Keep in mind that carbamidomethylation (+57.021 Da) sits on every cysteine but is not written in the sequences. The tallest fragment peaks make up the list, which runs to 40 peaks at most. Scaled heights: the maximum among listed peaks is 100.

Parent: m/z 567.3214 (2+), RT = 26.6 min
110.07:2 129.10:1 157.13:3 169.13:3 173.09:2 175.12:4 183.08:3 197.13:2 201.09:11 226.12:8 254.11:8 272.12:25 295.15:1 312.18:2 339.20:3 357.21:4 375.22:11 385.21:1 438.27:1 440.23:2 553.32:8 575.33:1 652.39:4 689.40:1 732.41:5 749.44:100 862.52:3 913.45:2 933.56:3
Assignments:
| m/z | ion |
|---|---|
| 175.12 | y1 +R |
| 312.18 | y2 +H |
| 440.23 | y3 +Q |
| 553.32 | y4 +L |
| 652.39 | y5 +V |
| 749.44 | y6 +P |
| 375.22 | y6²⁺ |
| 862.52 | y7 +I |
| 933.56 | y8 +A |
| 201.09 | b2 +EA |
| 272.12 | b3 +A |
| 385.21 | b4 +I |
| 295.15 | y2-NH3 |
| 732.41 | y6-NH3 |
| 183.08 | b2-H2O |
| 254.11 | b3-H2O |
| 173.09 | a2 |
| 357.21 | a4 |
| 169.13 | internal PV-CO |
| 197.13 | internal PV |
| 438.27 | internal PVLQ |
| 575.33 | internal PVLQH |
| 110.07 | imm(H) |
Candidate sequences:
#1 EAAIPVLQHR | 99%
Formula: C50H84N16O14 | Monoisotopic mass: 1132.6353 Da | Error: -6.2 ppm | Intensity explained: 92% | Bonds covered: 8 of 9 | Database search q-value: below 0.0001 | From protein: ATPase associated with various cellular activities, AAA_3 (Fjoh_2229, A5FHS1) | Protein positions: 299-308 | Taxon: Flavobacterium johnsoniae | Measured neutral mass: 1132.628 Da | Order not fixed by the main ion series: E1-A2

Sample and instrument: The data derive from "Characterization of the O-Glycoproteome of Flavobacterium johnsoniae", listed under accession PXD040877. Source species: Flavobacterium johnsoniae UW101. Sample details: strain: UW101; material: soluble fraction; extract: SDS-PAGE gel bands, trypsin digest. Proteolysis: trypsin. The measurements were made on Orbitrap Fusion Lumos.